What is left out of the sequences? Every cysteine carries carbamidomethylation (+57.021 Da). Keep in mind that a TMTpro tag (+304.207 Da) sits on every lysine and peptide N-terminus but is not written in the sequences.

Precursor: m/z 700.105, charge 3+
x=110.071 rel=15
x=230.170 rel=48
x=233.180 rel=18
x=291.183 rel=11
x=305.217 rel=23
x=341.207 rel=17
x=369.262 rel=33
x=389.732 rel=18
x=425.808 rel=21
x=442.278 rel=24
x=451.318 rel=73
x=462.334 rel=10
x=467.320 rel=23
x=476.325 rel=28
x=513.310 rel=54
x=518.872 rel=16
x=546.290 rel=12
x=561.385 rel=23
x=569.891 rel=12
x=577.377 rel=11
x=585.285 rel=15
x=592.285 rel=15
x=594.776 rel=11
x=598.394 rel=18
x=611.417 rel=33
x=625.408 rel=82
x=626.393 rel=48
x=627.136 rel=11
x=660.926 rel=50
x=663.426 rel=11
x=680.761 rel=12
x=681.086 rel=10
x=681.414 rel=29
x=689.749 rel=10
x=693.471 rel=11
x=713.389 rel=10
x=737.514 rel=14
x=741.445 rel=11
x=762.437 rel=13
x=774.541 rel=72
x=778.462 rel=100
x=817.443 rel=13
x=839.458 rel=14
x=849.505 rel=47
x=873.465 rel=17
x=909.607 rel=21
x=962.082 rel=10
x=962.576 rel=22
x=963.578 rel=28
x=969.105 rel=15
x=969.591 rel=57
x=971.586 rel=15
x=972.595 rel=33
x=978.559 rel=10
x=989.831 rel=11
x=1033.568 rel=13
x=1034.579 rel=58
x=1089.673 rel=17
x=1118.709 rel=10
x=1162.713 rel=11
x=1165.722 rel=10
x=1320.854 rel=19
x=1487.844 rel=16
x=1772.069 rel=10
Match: KITIGQAPTEK
ID confidence: confident
Molecular formula: C76[13C]21H167N17[15N]6O26
Calculated mass: 2097.2979 Da
Share of listed intensity explained: 41%
Protein match: C-1-tetrahydrofolate synthase, cytoplasmic (MTHFD1, P11586)
Taxon: Homo sapiens
Matched peaks:
341.207	y3 2+
369.262	b1 2+
389.732	y4 2+
425.808	b2 2+
451.318	y1
467.320	b3-H2O 2+
476.325	b3 2+
561.385	b5 2+
625.408	b6 2+
660.926	b7 2+
681.414	y3
737.514	b1
778.462	y4
849.505	y5
1034.579	y7
1320.854	b7

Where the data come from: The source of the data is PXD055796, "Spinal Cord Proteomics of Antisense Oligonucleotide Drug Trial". Taxonomy: Homo sapiens. Conditions of this sample: run type: fraction series; material: spinal cord tissue; extract: high-pH reversed-phase peptide fraction; fraction: 28. Peptides were produced with trypsin as the protease. The fragmentation method was HCD, and the measurements were made on Orbitrap Astral.